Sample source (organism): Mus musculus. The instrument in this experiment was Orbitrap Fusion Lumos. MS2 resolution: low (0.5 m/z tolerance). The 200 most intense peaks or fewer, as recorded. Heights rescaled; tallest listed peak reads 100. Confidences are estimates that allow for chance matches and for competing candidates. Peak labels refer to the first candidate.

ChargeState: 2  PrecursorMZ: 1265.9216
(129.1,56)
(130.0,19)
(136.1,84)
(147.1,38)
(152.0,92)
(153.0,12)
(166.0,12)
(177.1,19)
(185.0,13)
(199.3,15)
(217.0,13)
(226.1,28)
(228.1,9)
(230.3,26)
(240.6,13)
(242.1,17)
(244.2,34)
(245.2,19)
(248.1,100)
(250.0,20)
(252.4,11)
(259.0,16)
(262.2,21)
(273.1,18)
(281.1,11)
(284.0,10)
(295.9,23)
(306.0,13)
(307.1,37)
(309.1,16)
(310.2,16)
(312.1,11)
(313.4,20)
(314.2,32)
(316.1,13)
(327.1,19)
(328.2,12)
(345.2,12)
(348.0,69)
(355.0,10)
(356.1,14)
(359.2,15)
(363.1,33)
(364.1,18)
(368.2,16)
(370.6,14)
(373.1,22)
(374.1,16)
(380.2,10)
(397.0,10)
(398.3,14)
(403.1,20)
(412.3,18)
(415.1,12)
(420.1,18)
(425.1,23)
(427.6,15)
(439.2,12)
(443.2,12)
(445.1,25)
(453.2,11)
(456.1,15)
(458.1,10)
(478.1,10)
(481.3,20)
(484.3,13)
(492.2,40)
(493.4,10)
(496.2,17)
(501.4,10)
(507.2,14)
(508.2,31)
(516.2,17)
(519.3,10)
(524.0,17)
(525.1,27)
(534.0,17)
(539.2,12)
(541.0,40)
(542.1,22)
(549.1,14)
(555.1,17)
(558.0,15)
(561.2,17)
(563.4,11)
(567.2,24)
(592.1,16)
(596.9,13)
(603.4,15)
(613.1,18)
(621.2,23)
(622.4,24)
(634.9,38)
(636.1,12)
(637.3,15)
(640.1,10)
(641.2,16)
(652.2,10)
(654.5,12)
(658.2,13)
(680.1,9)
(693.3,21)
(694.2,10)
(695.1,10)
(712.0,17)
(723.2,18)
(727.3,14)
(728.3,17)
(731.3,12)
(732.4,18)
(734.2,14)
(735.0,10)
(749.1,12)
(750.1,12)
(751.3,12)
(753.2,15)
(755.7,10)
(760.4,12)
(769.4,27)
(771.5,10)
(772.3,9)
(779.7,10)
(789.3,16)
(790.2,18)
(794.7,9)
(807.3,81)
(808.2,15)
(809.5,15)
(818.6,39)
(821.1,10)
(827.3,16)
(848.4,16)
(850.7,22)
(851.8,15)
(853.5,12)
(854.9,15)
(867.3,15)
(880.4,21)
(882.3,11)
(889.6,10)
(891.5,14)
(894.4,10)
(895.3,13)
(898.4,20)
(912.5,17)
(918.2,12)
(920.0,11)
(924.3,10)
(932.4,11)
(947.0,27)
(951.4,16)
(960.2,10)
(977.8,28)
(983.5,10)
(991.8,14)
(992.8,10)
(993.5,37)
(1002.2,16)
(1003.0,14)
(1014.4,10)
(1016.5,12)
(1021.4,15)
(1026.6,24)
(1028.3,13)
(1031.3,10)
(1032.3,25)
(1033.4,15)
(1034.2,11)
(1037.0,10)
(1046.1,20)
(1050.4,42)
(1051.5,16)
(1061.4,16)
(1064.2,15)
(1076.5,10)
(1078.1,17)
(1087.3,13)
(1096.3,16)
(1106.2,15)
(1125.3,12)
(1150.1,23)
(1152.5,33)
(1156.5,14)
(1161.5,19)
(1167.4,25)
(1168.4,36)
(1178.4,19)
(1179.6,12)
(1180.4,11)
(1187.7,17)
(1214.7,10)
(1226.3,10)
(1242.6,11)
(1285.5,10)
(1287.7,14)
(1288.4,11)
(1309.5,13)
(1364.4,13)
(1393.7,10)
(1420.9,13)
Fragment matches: 147.1 = y1 +K; 248.1 = y2 +T; 363.1 = y3 +D; 492.2 = y4 +E; 621.2 = y5 +E; 807.3 = y7 +GE; 993.5 = y9 +GE; 1050.4 = y10 +G; 541.0 = b4; 129.1 = y1-H2O; 345.2 = y3-H2O; 443.2 = b4-H3PO4; 867.3 = b7-H3PO4; 1125.3 = b9-H3PO4; 217.0 = a2; 493.4 = y4 isotope; 808.2 = y7 isotope; 1051.5 = y10 isotope
Proposed peptide: DES[Phospho]EDT[Phospho]KEEEEGGEGEEEDTK [0.99]
PTMs: phosphorylation on S3 and phosphorylation on T6 | Precursor error: -1.2 ppm | Backbone bonds with an ion: 9 of 20 | Residues whose order the peaks leave open: D1-E4, D5-E11, G13-E14, G15-E16